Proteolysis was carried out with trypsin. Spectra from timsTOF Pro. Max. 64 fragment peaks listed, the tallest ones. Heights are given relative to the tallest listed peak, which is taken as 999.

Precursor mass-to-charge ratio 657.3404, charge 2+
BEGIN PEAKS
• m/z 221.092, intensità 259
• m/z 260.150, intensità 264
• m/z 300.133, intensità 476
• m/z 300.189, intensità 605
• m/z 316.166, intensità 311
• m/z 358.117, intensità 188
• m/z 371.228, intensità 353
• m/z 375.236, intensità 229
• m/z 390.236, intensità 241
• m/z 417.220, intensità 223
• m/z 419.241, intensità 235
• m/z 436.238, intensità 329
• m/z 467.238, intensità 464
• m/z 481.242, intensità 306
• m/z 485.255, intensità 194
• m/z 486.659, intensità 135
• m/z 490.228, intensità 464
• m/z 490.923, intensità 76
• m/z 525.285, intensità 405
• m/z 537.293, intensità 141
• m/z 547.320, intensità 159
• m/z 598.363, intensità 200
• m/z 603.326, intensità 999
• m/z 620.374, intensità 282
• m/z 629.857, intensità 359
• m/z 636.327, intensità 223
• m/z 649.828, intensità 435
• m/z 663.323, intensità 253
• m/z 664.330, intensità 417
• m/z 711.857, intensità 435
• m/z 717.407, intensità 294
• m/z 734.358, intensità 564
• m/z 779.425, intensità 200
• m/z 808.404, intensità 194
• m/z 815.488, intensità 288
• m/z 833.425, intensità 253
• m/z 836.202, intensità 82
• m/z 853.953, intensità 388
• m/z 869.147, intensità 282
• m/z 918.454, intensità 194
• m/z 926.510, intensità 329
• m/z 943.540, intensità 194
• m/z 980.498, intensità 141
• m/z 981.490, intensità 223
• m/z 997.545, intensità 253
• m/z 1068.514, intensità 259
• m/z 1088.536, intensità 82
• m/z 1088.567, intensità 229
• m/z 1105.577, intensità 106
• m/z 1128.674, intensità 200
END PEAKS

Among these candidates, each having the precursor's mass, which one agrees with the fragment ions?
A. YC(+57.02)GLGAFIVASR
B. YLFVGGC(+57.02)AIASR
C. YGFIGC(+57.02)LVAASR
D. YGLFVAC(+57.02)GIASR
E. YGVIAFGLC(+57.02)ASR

Selected: D, YGLFVAC(+57.02)GIASR.

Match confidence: 99%
Annotation: y6 663.323; y7 +A 734.358; y8 +V 833.425; y8^2 417.220; y9 +F 980.498; b2 +YG 221.092; b4 +LF 481.242; b9 981.490; b3-H2O 316.166